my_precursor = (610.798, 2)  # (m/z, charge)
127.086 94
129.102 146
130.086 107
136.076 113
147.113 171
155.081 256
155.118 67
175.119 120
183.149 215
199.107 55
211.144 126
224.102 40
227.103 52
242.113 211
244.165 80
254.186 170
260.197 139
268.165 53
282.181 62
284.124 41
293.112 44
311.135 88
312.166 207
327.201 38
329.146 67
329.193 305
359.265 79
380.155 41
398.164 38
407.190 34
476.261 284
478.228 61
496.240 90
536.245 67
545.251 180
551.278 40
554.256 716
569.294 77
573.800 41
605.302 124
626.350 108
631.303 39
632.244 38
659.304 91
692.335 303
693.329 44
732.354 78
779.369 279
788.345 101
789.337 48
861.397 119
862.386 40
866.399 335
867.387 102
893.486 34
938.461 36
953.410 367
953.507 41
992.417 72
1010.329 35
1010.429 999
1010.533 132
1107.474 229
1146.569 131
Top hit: LPGSSSSEFPGR, probability 99%
Elemental formula: C52H81N15O19
Share of listed intensity explained: 41%
Bonds covered: 10 of 11
Source protein: Protein-glucosylgalactosylhydroxylysine glucosidase (PGGHG, Q32M88)
Neutral mass: 1219.581 Da
Order not shown by the fragments: P10-G11
Fragment matches:
* 554.26 = y11++
* 866.40 = y8
* 329.19 = y3
* 692.34 = y6
* 476.26 = y4
* 779.37 = y7
* 183.15 = a2
* 242.11 = internal PGS
* 312.17 = y3-NH3
* 545.25 = y11-H2O++
* 211.14 = b2
* 605.30 = y5
* 175.12 = y1
* 329.15 = internal PGSS
* 268.17 = b3
* 224.10 = internal PGS-H2O

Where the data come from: Origin (species): Homo sapiens. Experimental condition: clinical group: histologically normal; time: adult; material: CD8+ T cells; extract: basic reversed-phase peptide fractionation; method: basic reversed-phase fractionation, LTQ Orbitrap Elite; fraction: 03. The enzyme used for digestion was trypsin. Fragmentation type: HCD.